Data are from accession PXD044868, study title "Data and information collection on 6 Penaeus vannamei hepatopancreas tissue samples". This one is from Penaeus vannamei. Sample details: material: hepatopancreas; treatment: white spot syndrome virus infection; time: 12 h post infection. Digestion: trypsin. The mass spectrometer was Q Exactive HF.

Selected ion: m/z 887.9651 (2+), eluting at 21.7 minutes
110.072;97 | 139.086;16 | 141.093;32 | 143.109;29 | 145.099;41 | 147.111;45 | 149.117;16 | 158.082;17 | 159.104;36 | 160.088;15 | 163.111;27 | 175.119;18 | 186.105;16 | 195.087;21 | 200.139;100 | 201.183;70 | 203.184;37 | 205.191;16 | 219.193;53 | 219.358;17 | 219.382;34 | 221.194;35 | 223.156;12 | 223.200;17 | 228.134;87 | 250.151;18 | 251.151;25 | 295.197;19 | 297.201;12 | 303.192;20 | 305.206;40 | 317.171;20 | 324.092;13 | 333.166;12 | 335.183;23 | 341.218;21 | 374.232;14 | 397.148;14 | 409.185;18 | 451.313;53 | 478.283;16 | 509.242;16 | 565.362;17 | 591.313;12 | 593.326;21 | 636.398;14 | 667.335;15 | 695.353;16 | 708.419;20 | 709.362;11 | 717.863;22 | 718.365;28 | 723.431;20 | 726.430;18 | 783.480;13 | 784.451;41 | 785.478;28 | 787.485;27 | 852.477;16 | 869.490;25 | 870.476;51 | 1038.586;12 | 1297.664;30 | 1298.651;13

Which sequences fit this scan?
{"NIIHGSDSVESANK(+304.21)": "very strong"}

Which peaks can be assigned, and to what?
451.313: y1; 565.362: y2; 636.398: y3; 723.431: y4; 852.477: y5; 1038.586: y7; 1297.664: y10; 717.863: y11^2+; 228.134: b2; 341.218: b3; 478.283: b4; 200.139: a2; 397.148: HGSD internal; 110.072: H immonium; 718.365: y11^2+ isotope

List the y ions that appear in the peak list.
y1, y2, y3, y4, y5, y7, y10 and y11.

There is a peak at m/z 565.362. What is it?
What appears at m/z 565.362 is y2, namely the last 2 residues (NK), charge 1+.

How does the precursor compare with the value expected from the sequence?
Calc. m/z 887.9655, error -0.4 ppm.

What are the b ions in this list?
b2, b3 and b4.